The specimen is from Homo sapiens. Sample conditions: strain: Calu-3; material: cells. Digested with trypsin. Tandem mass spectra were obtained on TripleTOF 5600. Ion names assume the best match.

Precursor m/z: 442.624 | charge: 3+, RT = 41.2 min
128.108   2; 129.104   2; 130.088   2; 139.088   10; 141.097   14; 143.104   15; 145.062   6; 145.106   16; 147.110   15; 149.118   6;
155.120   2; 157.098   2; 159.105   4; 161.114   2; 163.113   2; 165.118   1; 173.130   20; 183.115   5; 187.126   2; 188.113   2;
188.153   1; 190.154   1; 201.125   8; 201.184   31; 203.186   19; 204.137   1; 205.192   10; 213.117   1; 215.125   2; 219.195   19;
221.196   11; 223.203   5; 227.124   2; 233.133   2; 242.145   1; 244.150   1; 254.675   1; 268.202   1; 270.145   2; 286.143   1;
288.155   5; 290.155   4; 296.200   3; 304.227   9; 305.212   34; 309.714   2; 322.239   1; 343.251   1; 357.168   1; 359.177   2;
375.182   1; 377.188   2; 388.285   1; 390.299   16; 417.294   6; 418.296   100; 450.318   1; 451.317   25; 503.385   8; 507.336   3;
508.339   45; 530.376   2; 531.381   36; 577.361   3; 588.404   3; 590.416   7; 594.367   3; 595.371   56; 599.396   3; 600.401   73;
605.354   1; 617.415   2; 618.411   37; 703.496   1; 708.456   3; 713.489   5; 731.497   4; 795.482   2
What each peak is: 145.062 [internal SG]; 173.130 [internal LS-CO]; 201.125 [internal LS]; 254.675 [y2++]; 270.145 [internal SIS-H2O]; 288.155 [internal SIS]; 305.212 [cleaved tag]; 390.299 [a1]; 418.296 [b1]; 451.317 [y1]; 503.385 [a2]; 508.339 [y2]; 531.381 [b2]; 577.361 [y3-H2O]; 590.416 [a3]; 595.371 [y3]; 600.401 [b3-H2O]; 618.411 [b3]; 703.496 [a4]; 708.456 [y4]; 713.489 [b4-H2O]; 731.497 [b4]; 795.482 [y5]
Leading candidate: [iTRAQ8plex]-LLSISGK[iTRAQ8plex]
Match confidence: low
Could also be: [iTRAQ8plex]-LLSLSGK[iTRAQ8plex], low